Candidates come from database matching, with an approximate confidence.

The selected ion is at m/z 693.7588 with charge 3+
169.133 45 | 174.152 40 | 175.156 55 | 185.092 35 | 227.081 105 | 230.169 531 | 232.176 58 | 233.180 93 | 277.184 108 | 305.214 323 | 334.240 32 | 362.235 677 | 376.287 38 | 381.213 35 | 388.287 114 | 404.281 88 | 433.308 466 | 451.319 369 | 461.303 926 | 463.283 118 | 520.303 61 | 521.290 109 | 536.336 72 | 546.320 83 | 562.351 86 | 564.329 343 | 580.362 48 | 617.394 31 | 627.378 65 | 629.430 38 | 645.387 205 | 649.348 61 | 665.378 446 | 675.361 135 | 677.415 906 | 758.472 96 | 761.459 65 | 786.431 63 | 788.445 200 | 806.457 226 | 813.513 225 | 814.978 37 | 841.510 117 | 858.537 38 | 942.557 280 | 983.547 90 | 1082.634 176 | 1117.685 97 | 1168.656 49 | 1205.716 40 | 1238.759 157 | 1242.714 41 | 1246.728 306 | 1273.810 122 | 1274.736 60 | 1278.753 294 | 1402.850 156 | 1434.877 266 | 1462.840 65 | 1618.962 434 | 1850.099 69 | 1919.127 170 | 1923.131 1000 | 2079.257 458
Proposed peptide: [+304.2071]-GVPSPVK[+304.2071]EPEK[+304.2071], almost certain
Modified residues: a TMTpro tag on the N-terminus, a TMTpro tag on K7 and a TMTpro tag on K11
Theoretical neutral mass: 2078.2557 Da
Precursor mass error: -0.6 ppm
Matched intensity: 57%
Bonds covered: 9 of 10
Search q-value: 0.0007
Order taken from the database: P5-V6
Fragment annotation: 185.092 [internal PS] | 305.214 [cleaved tag] | 334.240 [a1] | 362.235 [b1] | 381.213 [internal VPSP] | 433.308 [a2] | 451.319 [y1] | 461.303 [b2] | 562.351 [y2-H2O] | 580.362 [y2] | 617.394 [a4] | 627.378 [b4-H2O] | 629.430 [internal PVK[+304.2071]] | 645.387 [b4] | 677.415 [y3] | 758.472 [internal PVK[+304.2071]E] | 761.459 [y8^2] | 788.445 [y4-H2O] | 806.457 [y4] | 813.513 [a6] | 814.978 [b10^2] | 841.510 [b6] | 942.557 [internal PSPVK[+304.2071]E] | 1238.759 [y5] | 1273.810 [b7] | 1402.850 [b8] | 1434.877 [y7] | 1618.962 [y9] | 2079.257 [parent]

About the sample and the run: Proteins were subjected to digestion with trypsin. Which instrument? Orbitrap Exploris 480. The peak lists were processed by MaxQuant, which moves fragments of known charge to their 1+ m/z.